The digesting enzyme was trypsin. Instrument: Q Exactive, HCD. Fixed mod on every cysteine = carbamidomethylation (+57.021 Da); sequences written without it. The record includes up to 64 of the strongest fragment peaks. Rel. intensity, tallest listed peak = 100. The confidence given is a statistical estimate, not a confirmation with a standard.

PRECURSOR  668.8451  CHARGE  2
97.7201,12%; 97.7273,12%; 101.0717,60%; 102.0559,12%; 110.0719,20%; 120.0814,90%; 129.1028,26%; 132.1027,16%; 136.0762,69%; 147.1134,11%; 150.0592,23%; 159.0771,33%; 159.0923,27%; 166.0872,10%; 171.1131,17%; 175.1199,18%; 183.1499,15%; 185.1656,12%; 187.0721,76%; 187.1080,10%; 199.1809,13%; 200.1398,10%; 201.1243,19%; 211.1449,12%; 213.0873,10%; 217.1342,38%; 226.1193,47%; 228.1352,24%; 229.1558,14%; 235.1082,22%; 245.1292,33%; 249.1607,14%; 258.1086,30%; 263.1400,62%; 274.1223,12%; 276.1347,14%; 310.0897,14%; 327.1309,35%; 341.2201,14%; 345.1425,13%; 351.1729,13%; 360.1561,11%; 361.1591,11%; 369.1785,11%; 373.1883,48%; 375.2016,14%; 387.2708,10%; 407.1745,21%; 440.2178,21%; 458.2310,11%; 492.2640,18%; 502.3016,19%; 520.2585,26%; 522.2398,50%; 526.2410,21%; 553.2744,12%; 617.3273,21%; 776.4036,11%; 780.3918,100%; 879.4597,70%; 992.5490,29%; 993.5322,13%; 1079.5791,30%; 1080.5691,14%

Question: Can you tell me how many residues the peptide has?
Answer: The peptide is 12 residues long.

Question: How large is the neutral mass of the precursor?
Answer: Neutral mass = 2 × (m/z − 1.00728) = 1335.676 Da.

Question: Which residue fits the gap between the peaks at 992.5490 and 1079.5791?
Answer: Peak-to-peak difference 87.0301; matches serine (S), residue mass 87.0320.

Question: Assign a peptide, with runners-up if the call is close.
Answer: DAASLVYDDVIR
Posterior probability: 99%
Lower-ranked matches: n/a

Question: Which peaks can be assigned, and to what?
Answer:
y6 780.39
b2 187.07
y7 879.46
immonium Y 136.08
b4-H2O 327.13
a2 159.08
y9 1079.58
b3 258.11
y8 992.55
y5 617.33
b5-H2O 440.22
y4 502.30
y1 175.12
b4 345.14
b5 458.23
y3 387.27

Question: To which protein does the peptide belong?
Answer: Lipase (NEMVEDRAFT_v1g171796, A7SL62), residues 399 to 410 (shared; other genes: 1).